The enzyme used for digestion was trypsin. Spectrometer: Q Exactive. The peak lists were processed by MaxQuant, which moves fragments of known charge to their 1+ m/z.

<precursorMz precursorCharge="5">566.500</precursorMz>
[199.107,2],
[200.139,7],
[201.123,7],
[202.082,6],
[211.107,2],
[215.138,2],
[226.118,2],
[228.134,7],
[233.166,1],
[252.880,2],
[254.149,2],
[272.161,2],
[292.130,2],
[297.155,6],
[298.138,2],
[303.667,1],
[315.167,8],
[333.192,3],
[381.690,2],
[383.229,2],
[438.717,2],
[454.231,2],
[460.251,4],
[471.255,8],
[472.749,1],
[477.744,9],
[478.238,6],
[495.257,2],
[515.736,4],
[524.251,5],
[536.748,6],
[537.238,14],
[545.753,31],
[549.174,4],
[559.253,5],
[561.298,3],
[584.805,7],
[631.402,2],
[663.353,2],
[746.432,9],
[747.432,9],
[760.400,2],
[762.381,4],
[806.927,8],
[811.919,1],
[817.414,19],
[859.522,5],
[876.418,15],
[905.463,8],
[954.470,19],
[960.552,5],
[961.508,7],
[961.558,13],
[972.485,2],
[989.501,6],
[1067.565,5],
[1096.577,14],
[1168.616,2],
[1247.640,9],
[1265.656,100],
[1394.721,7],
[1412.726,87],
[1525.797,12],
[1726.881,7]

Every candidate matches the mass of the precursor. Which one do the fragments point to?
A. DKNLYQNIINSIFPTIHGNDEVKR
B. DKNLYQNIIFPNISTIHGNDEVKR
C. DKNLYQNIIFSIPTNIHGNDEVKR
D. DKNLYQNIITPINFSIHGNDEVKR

The answer is A. b and y ion matches: 19 for A, 15 for B, 13 for C and 13 for D.

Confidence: 99%
Matched peaks: 199.107 PT internal; 200.139 NL-CO internal; 201.123 SI internal; 202.082 NS internal; 215.138 TI internal; 226.118 b2-H2O; 228.134 NL internal; 292.130 YQ internal; 315.167 y5-NH3++; 381.690 b6++; 438.717 b7++; 454.231 b4-NH3; 471.255 b4; 477.744 y8++; 495.257 b8++; 584.805 y10++; 760.400 y6; 762.381 b6; 806.927 y14++; 817.414 y7; 876.418 b7; 954.470 y8; 961.508 a8; 972.485 b8-NH3; 989.501 b8; 1067.565 y9; 1168.616 y10; 1247.640 y11-H2O; 1265.656 y11; 1394.721 y12-H2O; 1412.726 y12; 1525.797 y13; 1726.881 y15